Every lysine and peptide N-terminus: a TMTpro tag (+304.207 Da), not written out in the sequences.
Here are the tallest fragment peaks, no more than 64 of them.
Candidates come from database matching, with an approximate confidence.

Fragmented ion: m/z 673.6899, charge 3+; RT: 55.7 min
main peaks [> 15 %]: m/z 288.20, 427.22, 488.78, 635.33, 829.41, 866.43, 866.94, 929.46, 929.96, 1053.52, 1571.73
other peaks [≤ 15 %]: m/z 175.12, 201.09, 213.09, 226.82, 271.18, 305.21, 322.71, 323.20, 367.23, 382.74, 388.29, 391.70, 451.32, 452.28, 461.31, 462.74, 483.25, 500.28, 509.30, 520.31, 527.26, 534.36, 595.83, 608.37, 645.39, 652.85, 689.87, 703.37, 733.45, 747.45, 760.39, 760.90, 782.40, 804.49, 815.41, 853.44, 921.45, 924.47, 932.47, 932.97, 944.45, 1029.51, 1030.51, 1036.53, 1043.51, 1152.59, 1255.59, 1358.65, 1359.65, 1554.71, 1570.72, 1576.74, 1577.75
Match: FGVRPDVDNTNPDLR (confidence 99%)
Molecular formula: C81[13C]7H140N24[15N]2O28 | Monoisotopic mass: 2018.0506 Da | Mass error: -1.3 ppm | Matched intensity: 46% | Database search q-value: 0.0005 | Precursor neutral mass: 2018.048 Da | Order not shown by the fragments: P5-D6, P12-D13
Labelled peaks:
| m/z | ion |
|---|---|
| 175.12 | y1 |
| 271.18 | y2-NH3 |
| 288.20 | y2 |
| 305.21 | intact tag |
| 382.74 | b4++ |
| 452.28 | b1 |
| 483.25 | y4-NH3 |
| 488.78 | b6++ |
| 500.28 | y4 |
| 509.30 | b2 |
| 595.83 | b8++ |
| 608.37 | b3 |
| 652.85 | b9++ |
| 703.37 | b10++ |
| 747.45 | b4-NH3 |
| 760.39 | b11++ |
| 760.90 | b11++ 13C |
| 829.41 | y7 |
| 866.43 | b13++ |
| 866.94 | b13++ 13C |
| 944.45 | y8 |
| 1043.51 | y9 |
| 1255.59 | y11 |

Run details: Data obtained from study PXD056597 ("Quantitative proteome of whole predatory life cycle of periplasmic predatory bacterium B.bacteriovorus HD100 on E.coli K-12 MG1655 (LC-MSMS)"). Species of origin: Bdellovibrio bacteriovorus HD100. Conditions of this sample: strain: HD100 and K-12 MG1655; material: cell pellet; genotype: wild type; medium: Ca/HEPES buffer. Enzyme: trypsin. The mass spectrometer was Orbitrap Fusion Lumos.